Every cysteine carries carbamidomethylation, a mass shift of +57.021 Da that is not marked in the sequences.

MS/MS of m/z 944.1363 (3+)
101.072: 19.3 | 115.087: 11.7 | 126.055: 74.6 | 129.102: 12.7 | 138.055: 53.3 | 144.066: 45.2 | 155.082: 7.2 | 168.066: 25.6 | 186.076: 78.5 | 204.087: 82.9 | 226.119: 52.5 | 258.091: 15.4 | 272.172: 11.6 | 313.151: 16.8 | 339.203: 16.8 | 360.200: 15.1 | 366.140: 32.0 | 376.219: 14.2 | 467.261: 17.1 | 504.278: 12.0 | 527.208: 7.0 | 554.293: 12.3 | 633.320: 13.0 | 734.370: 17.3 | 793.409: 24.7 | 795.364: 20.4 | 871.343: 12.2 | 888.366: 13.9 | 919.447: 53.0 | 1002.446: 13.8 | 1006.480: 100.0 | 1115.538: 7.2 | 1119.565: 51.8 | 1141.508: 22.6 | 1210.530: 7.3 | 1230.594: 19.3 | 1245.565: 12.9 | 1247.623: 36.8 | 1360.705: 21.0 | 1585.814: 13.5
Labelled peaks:
y3	376.219
y4	504.278
y5	633.320
y6	734.370
y8	919.447
y9	1006.480
y10	1119.565
y11	1247.623
y12	1360.705
y14	1585.814
y14^2	793.409
b11	1245.565
y1-H2O	129.102
y11-NH3	1230.594
b5-H2O	527.208
b8-H2O	871.343
b10-NH3	1141.508
a1	101.072
internal PQ	226.119
internal SPQ	313.151
internal PQI	339.203
internal PQIQ	467.261
Call: QAESQ[Deamidated]SQERISPQIQLSGQTEQTQK
Certainty: 0.30
Close rivals: QAESQSQER[Deamidated]ISPQIQLSGQTEQTQK (0.30); QAESQSQ[Deamidated]ERISPQIQLSGQTEQTQK (0.15); Q[Deamidated]AESQSQERISPQIQLSGQTEQTQK (0.10)
Localization is not certain.
Protein match: Cornulin (CRNN, Q9UBG3); Protein positions: 170-194; Organism: Homo sapiens

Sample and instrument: In terms of species, the sample is from Homo sapiens. Conditions of this sample: material: stimulated saliva; extract: LysC and trypsin digest; method: nano-LC C18 reversed phase, Q Exactive HF, top12 DDA HCD. Peptides were produced with trypsin as the protease. Dissociation method: HCD.